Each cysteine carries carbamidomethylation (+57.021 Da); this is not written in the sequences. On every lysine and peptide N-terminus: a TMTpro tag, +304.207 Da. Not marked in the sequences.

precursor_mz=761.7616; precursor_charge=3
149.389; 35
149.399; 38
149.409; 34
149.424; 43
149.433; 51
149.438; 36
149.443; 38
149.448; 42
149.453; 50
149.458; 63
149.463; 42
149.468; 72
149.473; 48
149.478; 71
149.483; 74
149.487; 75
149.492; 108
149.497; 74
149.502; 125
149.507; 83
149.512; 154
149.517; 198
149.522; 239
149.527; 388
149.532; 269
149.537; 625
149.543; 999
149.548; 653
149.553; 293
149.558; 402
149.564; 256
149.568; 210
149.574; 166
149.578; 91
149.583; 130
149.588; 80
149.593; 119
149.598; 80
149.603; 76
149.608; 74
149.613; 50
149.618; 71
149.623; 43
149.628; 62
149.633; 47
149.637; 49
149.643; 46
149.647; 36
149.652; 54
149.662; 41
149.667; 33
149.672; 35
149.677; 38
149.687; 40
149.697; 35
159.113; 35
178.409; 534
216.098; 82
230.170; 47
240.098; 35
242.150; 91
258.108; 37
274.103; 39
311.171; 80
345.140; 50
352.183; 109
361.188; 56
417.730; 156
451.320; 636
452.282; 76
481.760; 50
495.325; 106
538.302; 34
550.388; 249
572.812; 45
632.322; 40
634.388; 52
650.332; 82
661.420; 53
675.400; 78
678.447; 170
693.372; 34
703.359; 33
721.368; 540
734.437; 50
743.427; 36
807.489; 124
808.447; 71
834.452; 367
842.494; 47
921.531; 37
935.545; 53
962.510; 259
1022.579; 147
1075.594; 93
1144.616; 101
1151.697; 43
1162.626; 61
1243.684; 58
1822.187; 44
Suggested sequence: DETALQLSVSQEQVK
Estimated confidence: 0.99
Molecular formula: C86[13C]14H169N21[15N]4O34; Calculated monoisotopic mass: 2282.2615 Da; Precursor error: +0.6 ppm; Bond coverage: 12 of 14; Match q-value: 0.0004; Residues whose order the peaks leave open: D1-T3
Matched peaks:
internal-SQE	345.140
y1	451.320
y2	550.388
b3-H2O	632.322
b3	650.332
y3-NH3	661.420
y3	678.447
a4	693.372
b4-H2O	703.359
b4	721.368
y4	807.489
b5	834.452
y5	935.545
b6	962.510
y6	1022.579
b7	1075.594
b8-H2O	1144.616
b8	1162.626
b9-H2O	1243.684

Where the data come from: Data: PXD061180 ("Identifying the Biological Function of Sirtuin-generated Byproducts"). Origin (species): Homo sapiens. Cleaved with trypsin. Fragmentation by HCD; spectra measured on Orbitrap Fusion Lumos.